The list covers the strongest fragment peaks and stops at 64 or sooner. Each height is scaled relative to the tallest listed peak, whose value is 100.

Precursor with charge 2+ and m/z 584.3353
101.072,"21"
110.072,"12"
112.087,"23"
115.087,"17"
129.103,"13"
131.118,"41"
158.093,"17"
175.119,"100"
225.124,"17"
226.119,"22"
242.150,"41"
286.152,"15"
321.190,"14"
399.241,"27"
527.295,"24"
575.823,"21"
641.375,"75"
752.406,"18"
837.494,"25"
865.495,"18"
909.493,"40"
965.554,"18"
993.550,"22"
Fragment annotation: 175.119 y1 +R; 641.375 y5; 321.190 y5++; 399.241 y6++ +R; 242.150 b2 +LQ; 527.295 b4 +ER; 752.406 b6 +PQ; 865.495 b7 +I; 993.550 b8 +Q; 158.093 y1-NH3; 286.152 y2-NH3; 909.493 y7-NH3; 225.124 b2-NH3; 837.494 a7; 965.554 a8; 575.823 prec-NH3++; 226.119 internal PQ; 101.072 imm Q; 112.087 imm R-NH3
Proposed sequence: LQERPQIQR
Probability correct: 99%
Lower-ranked matches: -
Modifications: none
Theoretical neutral mass: 1166.6520 Da
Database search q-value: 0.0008
From protein: Pregnancy zone protein (LOC100061763, F6REX3)
Location: 1405-1413
Order not fixed by the main ion series: L1-Q2, P5-Q6

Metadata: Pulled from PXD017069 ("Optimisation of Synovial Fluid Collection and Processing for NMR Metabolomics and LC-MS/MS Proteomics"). The sample under study is from Equus caballus. Sample details: material: synovial fluid; digestion: Lys-C then trypsin. The proteins were cleaved with trypsin. MS instrument: Q Exactive.